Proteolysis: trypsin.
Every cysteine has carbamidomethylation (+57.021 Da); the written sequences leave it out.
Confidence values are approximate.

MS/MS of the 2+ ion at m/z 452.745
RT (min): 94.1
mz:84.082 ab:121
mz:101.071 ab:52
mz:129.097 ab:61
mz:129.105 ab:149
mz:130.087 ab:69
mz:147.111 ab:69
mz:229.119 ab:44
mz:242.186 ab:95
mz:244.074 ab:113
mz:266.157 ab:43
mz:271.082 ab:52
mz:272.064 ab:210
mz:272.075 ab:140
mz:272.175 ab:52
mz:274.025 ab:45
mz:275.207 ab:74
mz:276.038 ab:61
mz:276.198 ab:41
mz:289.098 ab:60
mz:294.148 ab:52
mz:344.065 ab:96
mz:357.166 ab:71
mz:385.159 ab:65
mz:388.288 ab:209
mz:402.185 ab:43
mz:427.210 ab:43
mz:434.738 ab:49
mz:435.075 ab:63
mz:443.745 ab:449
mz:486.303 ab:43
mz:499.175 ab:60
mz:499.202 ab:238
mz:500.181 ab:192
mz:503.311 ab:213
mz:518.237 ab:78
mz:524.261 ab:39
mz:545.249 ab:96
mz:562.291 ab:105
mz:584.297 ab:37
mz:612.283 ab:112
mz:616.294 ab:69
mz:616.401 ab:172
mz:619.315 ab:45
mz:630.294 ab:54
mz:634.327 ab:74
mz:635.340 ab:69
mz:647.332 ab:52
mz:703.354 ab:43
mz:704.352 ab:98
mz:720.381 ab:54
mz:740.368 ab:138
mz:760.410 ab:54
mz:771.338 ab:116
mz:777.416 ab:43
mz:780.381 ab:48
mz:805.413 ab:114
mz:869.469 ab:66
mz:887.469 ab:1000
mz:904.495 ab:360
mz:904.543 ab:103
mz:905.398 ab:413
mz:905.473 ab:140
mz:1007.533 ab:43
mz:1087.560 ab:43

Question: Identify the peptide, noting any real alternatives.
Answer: QCLDLKK
Confidence: high

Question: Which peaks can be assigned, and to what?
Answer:
immonium K-NH3	84.082
a1	101.071
y1-NH3	130.087
y1	147.111
b2-H2O	271.082
b2-NH3	272.075
y2	275.207
b2	289.098
b3-NH3	385.159
y3	388.288
b3	402.185
precursor-H2O^2	443.745
b4-H2O	499.202
b4-NH3	500.181
y4	503.311
b5-H2O	612.283
y5	616.401
b5	630.294
b6-H2O	740.368
precursor	904.495

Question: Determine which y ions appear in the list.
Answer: y1, y2, y3, y4 and y5.